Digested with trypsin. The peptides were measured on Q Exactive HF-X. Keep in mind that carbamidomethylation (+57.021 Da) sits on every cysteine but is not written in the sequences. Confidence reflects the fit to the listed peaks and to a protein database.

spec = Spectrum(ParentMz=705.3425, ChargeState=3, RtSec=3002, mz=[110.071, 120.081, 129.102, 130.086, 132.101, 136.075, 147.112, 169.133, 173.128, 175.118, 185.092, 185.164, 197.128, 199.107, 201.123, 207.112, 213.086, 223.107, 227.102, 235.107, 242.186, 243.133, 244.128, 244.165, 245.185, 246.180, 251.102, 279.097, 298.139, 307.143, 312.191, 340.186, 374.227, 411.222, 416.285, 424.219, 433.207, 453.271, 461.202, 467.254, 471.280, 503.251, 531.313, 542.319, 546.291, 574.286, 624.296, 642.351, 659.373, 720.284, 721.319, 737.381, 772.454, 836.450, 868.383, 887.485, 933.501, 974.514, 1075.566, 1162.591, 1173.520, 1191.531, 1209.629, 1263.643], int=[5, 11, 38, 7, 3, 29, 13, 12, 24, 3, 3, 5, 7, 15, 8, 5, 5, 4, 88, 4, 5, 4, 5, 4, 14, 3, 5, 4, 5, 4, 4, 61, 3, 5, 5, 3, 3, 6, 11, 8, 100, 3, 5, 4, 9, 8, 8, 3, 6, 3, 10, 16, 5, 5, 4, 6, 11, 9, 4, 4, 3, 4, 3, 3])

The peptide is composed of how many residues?
Residues: 20.

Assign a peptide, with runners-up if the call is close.
YDDGTVSITSTSDLQDGLVK (almost certain, 99%)

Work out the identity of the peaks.
y1-H2O (129.10) | y1-NH3 (130.09) | imm. Y (136.08) | y1 (147.11) | y2 (246.18) | a2 (251.10) | b2 (279.10) | y4 (416.29) | y5 (531.31) | y6-NH3 (642.35) | y6 (659.37) | b7-H2O (720.28) | y7 (772.45) | y8 (887.49) | y9 (974.51) | y10 (1075.57) | y11 (1162.59) | y12 (1263.64)

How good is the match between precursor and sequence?
Since the calculated m/z is 705.3427, the error works out to -0.3 ppm.